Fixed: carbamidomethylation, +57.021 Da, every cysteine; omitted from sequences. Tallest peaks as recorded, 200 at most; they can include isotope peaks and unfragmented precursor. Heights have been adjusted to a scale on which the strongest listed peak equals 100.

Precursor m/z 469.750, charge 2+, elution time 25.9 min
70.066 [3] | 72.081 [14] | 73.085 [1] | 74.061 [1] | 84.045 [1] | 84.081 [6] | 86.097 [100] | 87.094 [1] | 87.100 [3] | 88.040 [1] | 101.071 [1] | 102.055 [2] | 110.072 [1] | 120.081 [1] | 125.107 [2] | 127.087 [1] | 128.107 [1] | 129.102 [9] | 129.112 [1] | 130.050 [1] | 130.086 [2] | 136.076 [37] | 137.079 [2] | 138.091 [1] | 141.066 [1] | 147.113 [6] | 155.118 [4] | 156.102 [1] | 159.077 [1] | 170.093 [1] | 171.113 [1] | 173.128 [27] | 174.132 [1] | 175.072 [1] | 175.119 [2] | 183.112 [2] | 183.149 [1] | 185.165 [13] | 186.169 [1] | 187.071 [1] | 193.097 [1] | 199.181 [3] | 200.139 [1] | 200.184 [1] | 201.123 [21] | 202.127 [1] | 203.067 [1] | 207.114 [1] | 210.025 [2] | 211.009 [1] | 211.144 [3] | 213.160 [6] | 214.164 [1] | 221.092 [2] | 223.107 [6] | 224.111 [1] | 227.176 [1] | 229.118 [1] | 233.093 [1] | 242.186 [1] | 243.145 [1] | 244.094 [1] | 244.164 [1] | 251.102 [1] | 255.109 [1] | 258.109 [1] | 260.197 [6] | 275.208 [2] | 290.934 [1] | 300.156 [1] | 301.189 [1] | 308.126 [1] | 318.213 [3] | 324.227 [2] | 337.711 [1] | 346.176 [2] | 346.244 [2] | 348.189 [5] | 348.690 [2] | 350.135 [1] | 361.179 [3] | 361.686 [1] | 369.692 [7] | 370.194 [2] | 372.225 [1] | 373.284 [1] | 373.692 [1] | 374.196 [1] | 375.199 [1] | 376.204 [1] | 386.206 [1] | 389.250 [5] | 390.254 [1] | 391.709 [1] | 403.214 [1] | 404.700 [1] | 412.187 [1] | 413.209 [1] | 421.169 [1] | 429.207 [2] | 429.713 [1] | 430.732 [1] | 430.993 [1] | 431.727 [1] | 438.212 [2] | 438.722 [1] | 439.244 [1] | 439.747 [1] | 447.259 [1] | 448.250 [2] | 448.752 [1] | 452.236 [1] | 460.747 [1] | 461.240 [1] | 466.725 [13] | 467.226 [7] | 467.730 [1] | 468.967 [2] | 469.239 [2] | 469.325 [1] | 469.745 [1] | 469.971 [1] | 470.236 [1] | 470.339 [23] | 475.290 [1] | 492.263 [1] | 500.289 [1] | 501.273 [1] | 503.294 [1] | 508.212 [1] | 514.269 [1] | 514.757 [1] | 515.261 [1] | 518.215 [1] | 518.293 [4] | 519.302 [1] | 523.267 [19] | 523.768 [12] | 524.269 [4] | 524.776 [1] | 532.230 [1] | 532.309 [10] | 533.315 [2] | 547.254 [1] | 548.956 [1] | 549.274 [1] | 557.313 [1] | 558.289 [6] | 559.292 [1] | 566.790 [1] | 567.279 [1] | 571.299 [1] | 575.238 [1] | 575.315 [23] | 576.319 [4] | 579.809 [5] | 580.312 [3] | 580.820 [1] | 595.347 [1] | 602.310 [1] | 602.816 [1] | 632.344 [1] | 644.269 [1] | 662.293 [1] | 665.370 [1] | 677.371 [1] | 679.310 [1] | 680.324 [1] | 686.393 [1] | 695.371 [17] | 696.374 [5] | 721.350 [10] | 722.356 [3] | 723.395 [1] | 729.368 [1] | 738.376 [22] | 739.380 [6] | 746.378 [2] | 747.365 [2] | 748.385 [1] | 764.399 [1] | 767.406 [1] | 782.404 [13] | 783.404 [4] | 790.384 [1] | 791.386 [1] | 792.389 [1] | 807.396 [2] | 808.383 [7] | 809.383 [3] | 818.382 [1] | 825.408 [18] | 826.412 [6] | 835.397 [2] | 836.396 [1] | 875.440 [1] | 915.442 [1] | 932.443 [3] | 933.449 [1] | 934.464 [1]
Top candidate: LSYGEAK(carb)K - fairly high
Modified residues: carbamylation on K7
Molecular formula: C41H67N11O14
Share of listed intensity explained: 57%
Backbone bonds with an ion: 7 of 7
From protein: Double-stranded RNA-specific adenosine deaminase (ADAR, P55265)
Organism: Homo sapiens
Order not fixed by the main ion series: none
Fragment assignments: 84.05 -> imm E-H2O; 84.08 -> imm K-NH3; 86.10 -> imm L/I; 87.10 -> imm L/I 13C; 102.06 -> imm E; 129.10 -> y1-H2O; 130.09 -> y1-NH3; 136.08 -> imm Y; 137.08 -> imm Y 13C; 147.11 -> y1; 159.08 -> internal GE-CO; 173.13 -> a2; 174.13 -> a2 13C; 183.11 -> b2-H2O; 187.07 -> internal GE; 193.10 -> internal YG-CO; 201.12 -> b2; 202.13 -> b2 13C; 221.09 -> internal YG; 223.11 -> internal SY-CO; 224.11 -> internal SY-CO 13C; 233.09 -> internal SY-H2O; 243.15 -> internal AK(carb); 251.10 -> internal SY; 258.11 -> internal GEA; 301.19 -> y2-NH3; 308.13 -> internal SYG; 318.21 -> y2; 346.18 -> b3-H2O; 350.14 -> internal YGE; 361.18 -> y6-NH3++; 369.69 -> y6++; 370.19 -> y6++ 13C; 372.23 -> y3-NH3; 389.25 -> y3; 390.25 -> y3 13C; 413.21 -> y7++; 421.17 -> internal YGEA; 429.21 -> internal GEAK(carb); 460.75 -> parent-H2O++; 461.24 -> parent-NH3++; 518.29 -> y4; 558.29 -> y5-NH3; 559.29 -> y5-NH3 13C; 575.32 -> y5; 576.32 -> y5 13C; 721.35 -> y6-NH3; 722.36 -> y6-NH3 13C; 738.38 -> y6; 739.38 -> y6 13C; 792.39 -> b7; 807.40 -> y7-H2O; 808.38 -> y7-NH3; 809.38 -> y7-NH3 13C; 825.41 -> y7; 826.41 -> y7 13C

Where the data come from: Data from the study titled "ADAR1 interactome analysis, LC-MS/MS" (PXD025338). Sample organism: Homo sapiens. Sample details: strain: HEK-293T; material: cells. Peptides were produced with trypsin as the protease. Mass spectrometer Q Exactive, fragmentation HCD.